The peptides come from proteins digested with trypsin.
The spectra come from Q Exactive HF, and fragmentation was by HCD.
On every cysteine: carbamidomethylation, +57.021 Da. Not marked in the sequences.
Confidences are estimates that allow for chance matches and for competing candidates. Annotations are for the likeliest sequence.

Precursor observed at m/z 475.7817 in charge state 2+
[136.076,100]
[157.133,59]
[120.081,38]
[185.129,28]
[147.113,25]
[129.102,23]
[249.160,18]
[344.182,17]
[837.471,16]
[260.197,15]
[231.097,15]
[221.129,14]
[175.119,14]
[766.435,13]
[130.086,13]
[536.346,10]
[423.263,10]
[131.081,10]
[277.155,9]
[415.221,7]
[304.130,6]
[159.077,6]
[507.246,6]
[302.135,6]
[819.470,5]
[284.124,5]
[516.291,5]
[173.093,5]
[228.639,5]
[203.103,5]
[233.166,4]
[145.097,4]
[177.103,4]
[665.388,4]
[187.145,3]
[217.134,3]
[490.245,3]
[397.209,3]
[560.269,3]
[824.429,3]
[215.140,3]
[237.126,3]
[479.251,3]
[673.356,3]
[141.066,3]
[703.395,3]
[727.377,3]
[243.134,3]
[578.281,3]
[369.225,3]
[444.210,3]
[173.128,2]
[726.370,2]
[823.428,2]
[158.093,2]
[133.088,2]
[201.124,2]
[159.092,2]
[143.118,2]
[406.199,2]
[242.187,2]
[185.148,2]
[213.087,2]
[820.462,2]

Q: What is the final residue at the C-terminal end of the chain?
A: Lysine, K.

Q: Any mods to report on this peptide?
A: Negative.

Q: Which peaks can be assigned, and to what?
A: y1 = 147.113 | y2 = 260.197 | y3 = 423.263 | y4 = 536.346 | y5 = 665.388 | y6 = 766.435 | y7 = 837.471 | b2 = 185.129 | b4 = 415.221 | y1-18 = 129.102 | y1-17 = 130.086 | y2-18 = 242.187 | b4-18 = 397.209 | b6-18 = 673.356 | a2 = 157.133 | int. AT-28 = 145.097 | int. AT = 173.093 | int. TE-28 = 203.103 | int. TE-18 = 213.087 | int. EL-28 = 215.140 | int. TE = 231.097 | int. EL = 243.134 | int. LY-28 = 249.160 | int. LY = 277.155 | int. ATE-18 = 284.124 | int. ATE = 302.135 | int. TEL = 344.182 | int. ELY = 406.199 | int. TELY = 507.246 | Imm-Y = 136.076

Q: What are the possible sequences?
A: IATELYLK
Posterior probability: 0.99
Lower-ranked matches: nothing close

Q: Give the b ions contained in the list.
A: b2 and b4.

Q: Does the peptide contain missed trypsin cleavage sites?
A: Count: 0.

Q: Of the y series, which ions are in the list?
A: y1, y2, y3, y4, y5, y6 and y7.

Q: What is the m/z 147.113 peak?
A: m/z 147.113 is due to y1, that is, the last residue (K), charge 1+.